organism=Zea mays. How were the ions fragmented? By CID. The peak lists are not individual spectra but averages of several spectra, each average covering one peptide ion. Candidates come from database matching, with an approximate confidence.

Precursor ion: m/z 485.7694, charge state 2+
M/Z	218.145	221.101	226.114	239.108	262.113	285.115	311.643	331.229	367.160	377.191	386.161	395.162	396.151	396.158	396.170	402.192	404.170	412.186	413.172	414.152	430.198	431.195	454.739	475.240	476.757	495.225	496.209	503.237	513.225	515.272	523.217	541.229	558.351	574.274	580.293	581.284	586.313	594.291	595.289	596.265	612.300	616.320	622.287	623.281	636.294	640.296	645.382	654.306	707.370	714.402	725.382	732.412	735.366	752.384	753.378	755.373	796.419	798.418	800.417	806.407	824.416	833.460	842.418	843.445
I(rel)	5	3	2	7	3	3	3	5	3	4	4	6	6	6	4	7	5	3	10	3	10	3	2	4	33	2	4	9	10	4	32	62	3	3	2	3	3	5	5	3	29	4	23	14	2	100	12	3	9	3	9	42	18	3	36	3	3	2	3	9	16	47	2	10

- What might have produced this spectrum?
  HTSSQVIAK (confidence 99%)

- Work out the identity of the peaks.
  640.296 -> b6, 541.229 -> b5, 833.460 -> y8, 732.412 -> y7, 753.378 -> b7, 476.757 -> precursor-H2O++, 523.217 -> b5-H2O, 612.300 -> a6, 622.287 -> b6-H2O, 735.366 -> b7-H2O, 824.416 -> b8, 623.281 -> b6-H2O 13C, 645.382 -> y6, 413.172 -> b4, 806.407 -> b8-H2O, 725.382 -> a7, 402.192 -> SSQV internal, 239.108 -> b2, 395.162 -> b4-H2O, 404.170 -> TSSQ internal, 331.229 -> y3, 218.145 -> y2, 377.191 -> b7++, 714.402 -> y7-H2O, 796.419 -> a8, 558.351 -> y5, 311.643 -> b6-H2O++, 221.101 -> b2-H2O, 262.113 -> b5-H2O++